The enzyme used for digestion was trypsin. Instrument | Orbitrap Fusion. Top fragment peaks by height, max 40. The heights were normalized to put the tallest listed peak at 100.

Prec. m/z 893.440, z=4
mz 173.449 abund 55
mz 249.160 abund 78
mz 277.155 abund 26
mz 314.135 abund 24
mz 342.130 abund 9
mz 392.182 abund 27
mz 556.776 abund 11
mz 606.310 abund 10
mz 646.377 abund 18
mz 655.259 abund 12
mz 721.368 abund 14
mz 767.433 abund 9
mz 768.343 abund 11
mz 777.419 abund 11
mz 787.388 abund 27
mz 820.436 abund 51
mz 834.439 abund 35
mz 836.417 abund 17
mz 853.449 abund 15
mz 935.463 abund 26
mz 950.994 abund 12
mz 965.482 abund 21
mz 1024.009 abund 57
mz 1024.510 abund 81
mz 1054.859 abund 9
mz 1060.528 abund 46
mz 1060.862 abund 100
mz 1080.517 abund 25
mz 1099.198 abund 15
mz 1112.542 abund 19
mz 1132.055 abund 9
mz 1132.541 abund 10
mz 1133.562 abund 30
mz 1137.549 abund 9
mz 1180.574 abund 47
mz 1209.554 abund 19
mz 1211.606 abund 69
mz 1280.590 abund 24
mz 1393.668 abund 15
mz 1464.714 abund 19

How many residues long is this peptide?
A total of 32 residues.

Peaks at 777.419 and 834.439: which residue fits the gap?
Gap of 57.020 observed, consistent with residue mass 57.021 for glycine (G).

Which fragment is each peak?
- y6, 646.377
- y7, 777.419
- y8, 834.439
- y10, 1080.517
- y11, 1209.554
- y12, 1280.590
- y13, 1393.668
- y14, 1464.714
- y16²⁺, 853.449
- y19²⁺, 1024.009
- y21²⁺, 1132.055
- y22²⁺, 1180.574
- y22³⁺, 787.388
- y29³⁺, 1060.528
- b2, 277.155
- b3, 392.182
- b8, 965.482
- b9, 1112.542
- b9²⁺, 556.776
- b10, 1211.606
- b10²⁺, 606.310
- a2, 249.160
- int. PTD, 314.135
- int. DPE, 342.130
- int. PTDPED, 655.259
- int. PPLHEF, 721.368
- y19²⁺+i, 1024.510
- y29³⁺+i, 1060.862

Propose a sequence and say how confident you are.
  YLDPPLHEFVPTDPEDIKALAEDMGMTVEAVK (prob. 99%)

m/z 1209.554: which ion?
m/z 1209.554 is labelled y11, which refers to the last 11 residues (EDMGMTVEAVK), charge 1+.